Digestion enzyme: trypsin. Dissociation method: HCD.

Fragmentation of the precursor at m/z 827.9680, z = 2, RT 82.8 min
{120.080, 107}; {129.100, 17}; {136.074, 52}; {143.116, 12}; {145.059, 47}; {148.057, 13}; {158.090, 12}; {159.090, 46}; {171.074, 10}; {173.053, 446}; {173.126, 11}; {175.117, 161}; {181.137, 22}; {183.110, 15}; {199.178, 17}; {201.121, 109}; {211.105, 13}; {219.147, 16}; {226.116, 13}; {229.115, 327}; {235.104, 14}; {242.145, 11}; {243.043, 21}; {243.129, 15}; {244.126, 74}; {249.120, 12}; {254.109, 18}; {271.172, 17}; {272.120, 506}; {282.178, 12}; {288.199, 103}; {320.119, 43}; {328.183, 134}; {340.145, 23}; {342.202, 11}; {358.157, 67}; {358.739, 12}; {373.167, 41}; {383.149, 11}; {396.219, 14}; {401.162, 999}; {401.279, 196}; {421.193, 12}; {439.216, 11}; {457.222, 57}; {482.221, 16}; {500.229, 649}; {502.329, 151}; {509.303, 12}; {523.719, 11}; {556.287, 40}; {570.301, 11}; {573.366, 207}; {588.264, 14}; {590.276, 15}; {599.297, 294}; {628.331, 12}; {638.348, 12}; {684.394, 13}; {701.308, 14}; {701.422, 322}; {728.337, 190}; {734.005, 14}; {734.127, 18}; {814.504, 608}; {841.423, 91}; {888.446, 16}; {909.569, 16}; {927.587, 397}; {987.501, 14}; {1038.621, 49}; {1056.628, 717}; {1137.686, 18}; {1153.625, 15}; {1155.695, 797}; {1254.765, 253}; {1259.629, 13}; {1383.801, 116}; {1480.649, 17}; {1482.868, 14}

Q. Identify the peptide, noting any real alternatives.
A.
1. (+43.01)-EVEVVEIIQATIIR	99%

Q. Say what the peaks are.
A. [(145.059, "a1"), (158.090, "y1-NH3"), (173.053, "b1"), (175.117, "y1"), (201.121, "int VE-CO"), (211.105, "int VE-H2O"), (229.115, "int VE"), (242.145, "int IQ"), (243.129, "int EI"), (244.126, "a2"), (254.109, "b2-H2O"), (271.172, "y2-NH3"), (272.120, "b2"), (288.199, "y2"), (328.183, "int VEV"), (373.167, "a3"), (383.149, "b3-H2O"), (401.162, "b3"), (401.279, "y3"), (457.222, "int EVVE"), (482.221, "b4-H2O"), (500.229, "b4"), (502.329, "y4"), (573.366, "y5"), (599.297, "b5"), (684.394, "y6-NH3"), (701.422, "y6"), (728.337, "b6"), (814.504, "y7"), (841.423, "b7"), (909.569, "y8-H2O"), (927.587, "y8"), (1038.621, "y9-H2O"), (1056.628, "y9"), (1137.686, "y10-H2O"), (1155.695, "y10"), (1254.765, "y11"), (1383.801, "y12"), (1482.868, "y13")]

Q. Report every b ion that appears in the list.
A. b1, b2, b3, b4, b5, b6 and b7.

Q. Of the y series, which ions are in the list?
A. y1, y2, y3, y4, y5, y6, y7, y8, y9, y10, y11, y12 and y13.